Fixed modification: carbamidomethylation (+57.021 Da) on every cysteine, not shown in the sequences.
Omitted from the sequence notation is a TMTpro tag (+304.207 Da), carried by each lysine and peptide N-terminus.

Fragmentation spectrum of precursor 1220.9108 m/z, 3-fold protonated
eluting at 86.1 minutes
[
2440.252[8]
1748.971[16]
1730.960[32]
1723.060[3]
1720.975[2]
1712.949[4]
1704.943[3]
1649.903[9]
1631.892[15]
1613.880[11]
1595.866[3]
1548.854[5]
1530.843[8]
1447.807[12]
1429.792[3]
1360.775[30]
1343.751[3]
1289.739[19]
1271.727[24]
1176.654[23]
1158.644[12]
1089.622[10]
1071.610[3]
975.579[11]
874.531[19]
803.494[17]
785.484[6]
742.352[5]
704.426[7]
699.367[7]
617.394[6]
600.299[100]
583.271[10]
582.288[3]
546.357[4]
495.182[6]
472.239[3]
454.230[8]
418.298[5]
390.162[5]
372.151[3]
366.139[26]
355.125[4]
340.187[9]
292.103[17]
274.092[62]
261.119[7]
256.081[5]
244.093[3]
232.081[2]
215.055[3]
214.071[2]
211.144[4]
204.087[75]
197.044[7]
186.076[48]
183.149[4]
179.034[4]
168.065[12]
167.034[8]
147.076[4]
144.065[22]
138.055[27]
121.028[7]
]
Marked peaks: no ion series assigned
Candidate: no peptide assigned

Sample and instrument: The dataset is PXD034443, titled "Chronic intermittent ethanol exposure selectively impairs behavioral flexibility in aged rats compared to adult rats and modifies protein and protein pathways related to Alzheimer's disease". This one is from Rattus norvegicus. Sample details: material: hippocampus; time: young adult (8 weeks old at start); tmt mix: ethanol gavage and water gavage rats; fraction: 16. The protease used was trypsin. These spectra were measured on Q Exactive HF.